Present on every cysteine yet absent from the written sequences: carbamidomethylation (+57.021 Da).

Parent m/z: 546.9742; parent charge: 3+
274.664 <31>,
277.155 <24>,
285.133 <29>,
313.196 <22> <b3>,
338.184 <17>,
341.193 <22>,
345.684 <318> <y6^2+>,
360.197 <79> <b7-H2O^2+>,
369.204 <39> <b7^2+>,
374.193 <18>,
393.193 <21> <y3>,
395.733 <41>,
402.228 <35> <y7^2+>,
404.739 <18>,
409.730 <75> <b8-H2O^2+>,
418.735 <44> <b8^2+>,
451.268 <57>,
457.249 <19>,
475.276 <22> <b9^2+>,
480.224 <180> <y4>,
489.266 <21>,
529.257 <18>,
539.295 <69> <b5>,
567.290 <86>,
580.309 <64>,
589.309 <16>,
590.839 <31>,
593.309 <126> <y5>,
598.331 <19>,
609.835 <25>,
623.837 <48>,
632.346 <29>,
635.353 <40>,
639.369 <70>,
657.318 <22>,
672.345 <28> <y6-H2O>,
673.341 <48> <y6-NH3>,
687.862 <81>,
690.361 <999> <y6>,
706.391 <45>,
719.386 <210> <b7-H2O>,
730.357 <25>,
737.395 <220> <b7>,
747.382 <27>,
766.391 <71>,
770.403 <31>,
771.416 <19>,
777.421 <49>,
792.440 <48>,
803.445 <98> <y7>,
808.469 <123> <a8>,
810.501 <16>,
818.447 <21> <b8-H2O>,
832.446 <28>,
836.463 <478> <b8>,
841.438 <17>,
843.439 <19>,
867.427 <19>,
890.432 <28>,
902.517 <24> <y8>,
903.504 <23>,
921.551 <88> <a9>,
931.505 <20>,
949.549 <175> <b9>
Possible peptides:
1. GVRPEPTVLPLSSMR (0.90)
Formula: C71H123N21O21S; Monoisotopic mass: 1637.8923 Da; Mass error: +5.2 ppm; Cleavages seen: 8 of 14; Source protein: Acetyltransferase component of pyruvate dehydrogenase complex (pdhC, Q1D8Y6); Observed mass: 1637.901 Da; Peptide ends: one end was not made by the enzyme

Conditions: The sample is from Myxococcus xanthus DK 1622. The peptides come from proteins digested with trypsin. These are HCD spectra acquired on Orbitrap Exploris 480.